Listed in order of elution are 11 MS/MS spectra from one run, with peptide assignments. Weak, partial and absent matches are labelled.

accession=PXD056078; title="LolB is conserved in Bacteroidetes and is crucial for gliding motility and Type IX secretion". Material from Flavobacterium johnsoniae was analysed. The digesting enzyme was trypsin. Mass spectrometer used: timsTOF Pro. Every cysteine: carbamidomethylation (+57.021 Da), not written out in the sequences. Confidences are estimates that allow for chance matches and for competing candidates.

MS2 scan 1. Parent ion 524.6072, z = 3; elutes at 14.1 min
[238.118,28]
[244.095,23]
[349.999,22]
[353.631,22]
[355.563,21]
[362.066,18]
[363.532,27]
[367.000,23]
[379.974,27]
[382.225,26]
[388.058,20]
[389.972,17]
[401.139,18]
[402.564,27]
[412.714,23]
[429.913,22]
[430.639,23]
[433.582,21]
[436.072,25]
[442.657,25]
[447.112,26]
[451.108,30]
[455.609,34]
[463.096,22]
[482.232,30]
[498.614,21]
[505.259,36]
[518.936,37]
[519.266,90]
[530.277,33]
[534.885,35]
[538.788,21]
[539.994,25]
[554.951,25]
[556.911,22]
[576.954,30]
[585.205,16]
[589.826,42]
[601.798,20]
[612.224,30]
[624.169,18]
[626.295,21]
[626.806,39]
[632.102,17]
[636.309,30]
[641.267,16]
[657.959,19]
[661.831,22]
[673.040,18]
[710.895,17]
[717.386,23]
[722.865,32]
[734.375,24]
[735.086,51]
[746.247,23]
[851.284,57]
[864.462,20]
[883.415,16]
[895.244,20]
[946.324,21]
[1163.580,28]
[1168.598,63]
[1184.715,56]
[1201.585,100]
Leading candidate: no peptide assigned

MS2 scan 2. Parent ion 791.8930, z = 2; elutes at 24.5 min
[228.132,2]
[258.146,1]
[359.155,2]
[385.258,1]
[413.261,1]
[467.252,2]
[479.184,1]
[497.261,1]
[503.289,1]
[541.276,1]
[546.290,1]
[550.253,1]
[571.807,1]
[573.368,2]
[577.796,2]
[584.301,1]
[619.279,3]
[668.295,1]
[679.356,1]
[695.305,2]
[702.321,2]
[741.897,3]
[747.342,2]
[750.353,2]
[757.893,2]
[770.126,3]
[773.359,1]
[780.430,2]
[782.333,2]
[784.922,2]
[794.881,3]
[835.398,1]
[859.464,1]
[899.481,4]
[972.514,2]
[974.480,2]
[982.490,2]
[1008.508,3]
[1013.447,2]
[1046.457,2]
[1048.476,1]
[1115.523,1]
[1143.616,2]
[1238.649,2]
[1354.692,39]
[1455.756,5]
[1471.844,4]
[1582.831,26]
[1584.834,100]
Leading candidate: unknown

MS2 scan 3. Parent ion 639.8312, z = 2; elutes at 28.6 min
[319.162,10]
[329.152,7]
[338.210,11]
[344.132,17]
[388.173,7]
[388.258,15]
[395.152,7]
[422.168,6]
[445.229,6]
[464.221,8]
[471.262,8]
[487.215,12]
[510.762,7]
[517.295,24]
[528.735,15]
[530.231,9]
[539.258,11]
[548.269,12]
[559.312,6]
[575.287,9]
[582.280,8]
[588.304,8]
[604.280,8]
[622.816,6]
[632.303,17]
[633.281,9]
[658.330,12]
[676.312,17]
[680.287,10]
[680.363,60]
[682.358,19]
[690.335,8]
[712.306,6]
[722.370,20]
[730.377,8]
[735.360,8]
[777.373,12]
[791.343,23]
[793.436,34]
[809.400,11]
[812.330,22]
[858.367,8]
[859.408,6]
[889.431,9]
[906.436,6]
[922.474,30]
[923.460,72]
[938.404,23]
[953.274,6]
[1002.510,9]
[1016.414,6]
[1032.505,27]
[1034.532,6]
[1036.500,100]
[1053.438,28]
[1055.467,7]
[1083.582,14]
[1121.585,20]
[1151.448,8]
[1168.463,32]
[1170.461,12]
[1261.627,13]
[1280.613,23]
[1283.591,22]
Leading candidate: none found

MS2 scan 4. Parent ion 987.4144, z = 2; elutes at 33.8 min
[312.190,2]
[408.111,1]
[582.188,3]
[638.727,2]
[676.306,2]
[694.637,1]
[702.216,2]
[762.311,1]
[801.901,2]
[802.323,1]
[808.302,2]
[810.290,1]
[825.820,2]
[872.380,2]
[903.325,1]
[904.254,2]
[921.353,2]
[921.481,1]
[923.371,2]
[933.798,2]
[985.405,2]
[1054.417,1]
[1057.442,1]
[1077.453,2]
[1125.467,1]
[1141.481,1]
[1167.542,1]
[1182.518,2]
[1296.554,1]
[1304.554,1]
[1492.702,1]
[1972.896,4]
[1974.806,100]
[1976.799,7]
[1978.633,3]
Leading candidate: no reliable match

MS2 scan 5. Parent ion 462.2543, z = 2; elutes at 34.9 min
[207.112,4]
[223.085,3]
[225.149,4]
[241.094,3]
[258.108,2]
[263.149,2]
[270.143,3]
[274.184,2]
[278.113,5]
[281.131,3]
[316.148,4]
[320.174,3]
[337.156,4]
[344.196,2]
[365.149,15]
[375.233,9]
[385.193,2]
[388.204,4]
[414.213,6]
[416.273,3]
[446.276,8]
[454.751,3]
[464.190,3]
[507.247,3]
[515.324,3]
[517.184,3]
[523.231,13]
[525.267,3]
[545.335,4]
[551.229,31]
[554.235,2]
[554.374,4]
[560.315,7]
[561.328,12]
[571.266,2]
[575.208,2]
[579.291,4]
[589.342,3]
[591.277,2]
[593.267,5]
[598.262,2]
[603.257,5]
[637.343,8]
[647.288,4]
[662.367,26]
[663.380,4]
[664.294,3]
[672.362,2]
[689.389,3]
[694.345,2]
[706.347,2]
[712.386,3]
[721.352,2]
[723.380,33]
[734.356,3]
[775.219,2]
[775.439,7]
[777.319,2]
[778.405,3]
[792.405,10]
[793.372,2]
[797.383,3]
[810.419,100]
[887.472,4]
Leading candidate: ISYNWLK
Confidence: moderate, 80%
Annotated peaks:
414.213  internal NWL
446.276  y3
464.190  internal YNW
551.229  internal SYNW
560.315  y4
647.288  b5-NH3
706.347  y5-NH3
723.380  y5
792.405  y6-H2O
810.419  y6

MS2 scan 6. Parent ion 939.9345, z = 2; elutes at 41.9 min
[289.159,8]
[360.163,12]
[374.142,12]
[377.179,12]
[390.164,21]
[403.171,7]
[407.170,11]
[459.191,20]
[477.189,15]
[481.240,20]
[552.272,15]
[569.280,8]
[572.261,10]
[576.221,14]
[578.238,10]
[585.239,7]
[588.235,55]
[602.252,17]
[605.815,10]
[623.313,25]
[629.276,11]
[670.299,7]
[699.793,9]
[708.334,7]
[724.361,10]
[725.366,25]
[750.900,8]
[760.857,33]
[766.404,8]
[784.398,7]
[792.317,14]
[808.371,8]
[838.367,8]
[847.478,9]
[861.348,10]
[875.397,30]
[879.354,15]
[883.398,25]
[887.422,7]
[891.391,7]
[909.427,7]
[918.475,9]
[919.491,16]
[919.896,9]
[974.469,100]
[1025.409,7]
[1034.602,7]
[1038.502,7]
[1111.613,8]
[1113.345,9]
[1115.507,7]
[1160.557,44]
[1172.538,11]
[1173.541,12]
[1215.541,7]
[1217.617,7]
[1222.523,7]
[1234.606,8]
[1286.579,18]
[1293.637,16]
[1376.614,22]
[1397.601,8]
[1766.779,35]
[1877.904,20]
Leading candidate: no confident match

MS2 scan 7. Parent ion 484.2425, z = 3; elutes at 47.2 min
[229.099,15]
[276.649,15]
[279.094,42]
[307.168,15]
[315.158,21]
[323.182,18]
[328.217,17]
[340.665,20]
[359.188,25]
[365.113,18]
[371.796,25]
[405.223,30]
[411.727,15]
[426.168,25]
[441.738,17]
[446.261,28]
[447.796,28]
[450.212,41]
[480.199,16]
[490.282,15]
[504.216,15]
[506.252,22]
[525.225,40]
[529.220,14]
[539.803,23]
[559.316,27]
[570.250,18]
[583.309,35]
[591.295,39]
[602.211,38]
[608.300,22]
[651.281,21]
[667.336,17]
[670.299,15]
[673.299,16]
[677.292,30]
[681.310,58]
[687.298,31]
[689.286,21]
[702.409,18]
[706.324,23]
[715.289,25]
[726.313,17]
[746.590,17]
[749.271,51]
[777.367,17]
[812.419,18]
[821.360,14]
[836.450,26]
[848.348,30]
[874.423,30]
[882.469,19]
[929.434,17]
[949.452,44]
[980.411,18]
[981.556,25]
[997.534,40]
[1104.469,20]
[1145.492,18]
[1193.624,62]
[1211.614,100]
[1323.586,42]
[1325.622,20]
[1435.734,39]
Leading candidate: not identified

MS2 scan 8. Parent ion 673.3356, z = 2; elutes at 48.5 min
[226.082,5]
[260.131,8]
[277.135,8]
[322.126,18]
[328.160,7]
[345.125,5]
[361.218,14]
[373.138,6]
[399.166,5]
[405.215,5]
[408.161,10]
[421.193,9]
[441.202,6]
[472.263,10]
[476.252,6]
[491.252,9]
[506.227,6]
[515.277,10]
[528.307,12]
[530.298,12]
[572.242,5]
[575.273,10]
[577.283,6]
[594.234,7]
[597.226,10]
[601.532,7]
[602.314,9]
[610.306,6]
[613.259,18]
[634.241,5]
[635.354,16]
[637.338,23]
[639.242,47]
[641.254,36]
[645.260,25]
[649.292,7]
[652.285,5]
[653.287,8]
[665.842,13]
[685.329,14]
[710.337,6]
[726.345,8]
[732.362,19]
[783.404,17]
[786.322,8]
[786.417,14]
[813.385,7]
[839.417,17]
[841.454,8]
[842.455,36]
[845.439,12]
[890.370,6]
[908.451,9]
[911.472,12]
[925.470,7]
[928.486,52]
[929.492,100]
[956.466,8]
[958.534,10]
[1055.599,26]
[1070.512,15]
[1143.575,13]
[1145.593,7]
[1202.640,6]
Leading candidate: AVSENLNIDNEK
Confidence: weak, 60%
Annotated peaks:
710.337  b7-H2O
732.362  y6
841.454  b8
845.439  y7
956.466  b9
1070.512  b10

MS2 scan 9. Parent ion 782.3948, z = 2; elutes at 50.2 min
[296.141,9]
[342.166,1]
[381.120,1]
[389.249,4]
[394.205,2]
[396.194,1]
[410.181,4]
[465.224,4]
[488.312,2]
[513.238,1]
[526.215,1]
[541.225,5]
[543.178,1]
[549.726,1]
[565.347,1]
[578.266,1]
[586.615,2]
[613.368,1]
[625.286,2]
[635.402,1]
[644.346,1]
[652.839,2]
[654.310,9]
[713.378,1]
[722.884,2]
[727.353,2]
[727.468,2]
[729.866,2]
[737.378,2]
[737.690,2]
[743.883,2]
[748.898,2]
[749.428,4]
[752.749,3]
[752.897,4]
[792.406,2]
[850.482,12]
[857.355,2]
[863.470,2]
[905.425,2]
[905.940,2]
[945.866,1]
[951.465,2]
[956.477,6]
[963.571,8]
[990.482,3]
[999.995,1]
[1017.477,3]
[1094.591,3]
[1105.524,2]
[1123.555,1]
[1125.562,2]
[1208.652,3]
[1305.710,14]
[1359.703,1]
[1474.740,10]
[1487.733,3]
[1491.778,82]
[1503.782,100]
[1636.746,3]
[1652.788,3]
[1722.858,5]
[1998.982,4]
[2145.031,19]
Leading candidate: no reliable match

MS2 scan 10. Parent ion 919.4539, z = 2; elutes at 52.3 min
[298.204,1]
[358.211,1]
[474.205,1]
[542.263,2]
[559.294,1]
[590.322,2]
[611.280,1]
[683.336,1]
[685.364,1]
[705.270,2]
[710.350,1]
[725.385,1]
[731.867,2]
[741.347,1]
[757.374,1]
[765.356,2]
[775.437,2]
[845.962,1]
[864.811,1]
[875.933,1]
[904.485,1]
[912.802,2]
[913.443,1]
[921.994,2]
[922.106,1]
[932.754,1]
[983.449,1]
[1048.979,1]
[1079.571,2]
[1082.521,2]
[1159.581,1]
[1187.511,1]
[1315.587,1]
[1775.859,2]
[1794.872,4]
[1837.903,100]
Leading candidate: no reliable match

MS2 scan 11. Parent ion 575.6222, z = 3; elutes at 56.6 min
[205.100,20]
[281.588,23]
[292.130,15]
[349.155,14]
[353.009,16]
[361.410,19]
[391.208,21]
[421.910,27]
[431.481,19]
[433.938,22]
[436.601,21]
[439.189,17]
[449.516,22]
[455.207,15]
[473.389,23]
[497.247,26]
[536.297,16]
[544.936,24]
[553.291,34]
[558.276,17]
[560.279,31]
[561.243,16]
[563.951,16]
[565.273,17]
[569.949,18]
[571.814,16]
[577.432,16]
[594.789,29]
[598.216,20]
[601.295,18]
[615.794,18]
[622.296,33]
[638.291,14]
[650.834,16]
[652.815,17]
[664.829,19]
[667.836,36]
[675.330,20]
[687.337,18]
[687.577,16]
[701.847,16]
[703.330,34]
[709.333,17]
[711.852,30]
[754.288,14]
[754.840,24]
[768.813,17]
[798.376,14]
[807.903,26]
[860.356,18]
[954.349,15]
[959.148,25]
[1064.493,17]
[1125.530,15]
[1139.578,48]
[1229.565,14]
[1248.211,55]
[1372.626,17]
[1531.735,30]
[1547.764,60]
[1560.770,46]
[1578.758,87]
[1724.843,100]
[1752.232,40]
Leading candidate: no reliable match